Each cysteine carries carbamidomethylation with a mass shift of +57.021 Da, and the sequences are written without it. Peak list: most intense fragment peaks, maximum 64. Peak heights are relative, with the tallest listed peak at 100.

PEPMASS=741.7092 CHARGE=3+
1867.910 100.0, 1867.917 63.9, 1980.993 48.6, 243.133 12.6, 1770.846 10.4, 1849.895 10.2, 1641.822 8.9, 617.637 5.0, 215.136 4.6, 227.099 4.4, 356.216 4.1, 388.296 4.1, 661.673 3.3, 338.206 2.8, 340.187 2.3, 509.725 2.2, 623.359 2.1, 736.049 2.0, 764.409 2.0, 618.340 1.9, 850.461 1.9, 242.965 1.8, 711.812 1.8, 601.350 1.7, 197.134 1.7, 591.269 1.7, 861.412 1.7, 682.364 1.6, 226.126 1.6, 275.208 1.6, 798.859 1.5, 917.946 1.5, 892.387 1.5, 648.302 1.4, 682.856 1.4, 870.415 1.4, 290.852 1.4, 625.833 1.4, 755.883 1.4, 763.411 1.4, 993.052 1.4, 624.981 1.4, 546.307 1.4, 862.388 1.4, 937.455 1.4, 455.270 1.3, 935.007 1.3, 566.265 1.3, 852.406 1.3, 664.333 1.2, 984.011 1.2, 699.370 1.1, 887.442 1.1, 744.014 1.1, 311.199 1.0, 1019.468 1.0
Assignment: EILPEYDEERVYPSDIKK 0.90
Elemental formula: C100H155N23O34
Intensity explained: 63%
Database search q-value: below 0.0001
Observed mass: 2222.106 Da
Order not fixed by the main ion series: E1-I2, Y6-D7, E8-V11, Y12-D15
Marked peaks: 1867.910 is y15; 1980.993 is y16; 243.133 is b2; 1770.846 is y14; 1849.895 is y15-18; 1641.822 is y13; 215.136 is a2; 356.216 is b3; 388.296 is y3; 338.206 is b3-18; 340.187 is internal LPE; 736.049 is prec-17^3+; 850.461 is y7; 682.364 is y11^2+; 275.208 is y2; 852.406 is b14-17^2+

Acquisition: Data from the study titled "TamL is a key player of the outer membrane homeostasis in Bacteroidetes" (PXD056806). Sample from Flavobacterium johnsoniae. Experimental condition: medium: CYE medium. Enzymatic digestion was performed using trypsin. The spectra were recorded on timsTOF Pro.